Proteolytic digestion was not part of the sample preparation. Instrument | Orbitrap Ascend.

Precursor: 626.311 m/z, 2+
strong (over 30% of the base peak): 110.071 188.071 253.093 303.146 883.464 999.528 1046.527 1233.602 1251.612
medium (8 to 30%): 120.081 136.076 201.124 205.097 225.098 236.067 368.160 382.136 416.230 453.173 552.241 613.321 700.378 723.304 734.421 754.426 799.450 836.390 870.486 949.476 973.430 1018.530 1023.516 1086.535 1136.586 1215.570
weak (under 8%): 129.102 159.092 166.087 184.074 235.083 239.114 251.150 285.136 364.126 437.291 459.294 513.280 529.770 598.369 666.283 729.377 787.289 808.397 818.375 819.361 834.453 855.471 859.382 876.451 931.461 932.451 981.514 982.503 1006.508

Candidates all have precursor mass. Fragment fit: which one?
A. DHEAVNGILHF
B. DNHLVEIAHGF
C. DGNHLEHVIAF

A, that is, DHEAVNGILHF. Match counts for b and y ions: 17 for A, 3 for B and 4 for C.

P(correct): 99%
Peak annotations:
166.087	y1
303.146	y2
416.230	y3
700.378	y6
799.450	y7
870.486	y8
999.528	y9
1136.586	y10
253.093	b2
382.136	b3
453.173	b4
552.241	b5
666.283	b6
723.304	b7
836.390	b8
949.476	b9
1086.535	b10
285.136	y2-H2O
981.514	y9-H2O
982.503	y9-NH3
235.083	b2-H2O
364.126	b3-H2O
818.375	b8-H2O
819.361	b8-NH3
931.461	b9-H2O
932.451	b9-NH3
225.098	a2
808.397	a8
1251.612	precursor
251.150	int LH
110.071	immonium H
120.081	immonium F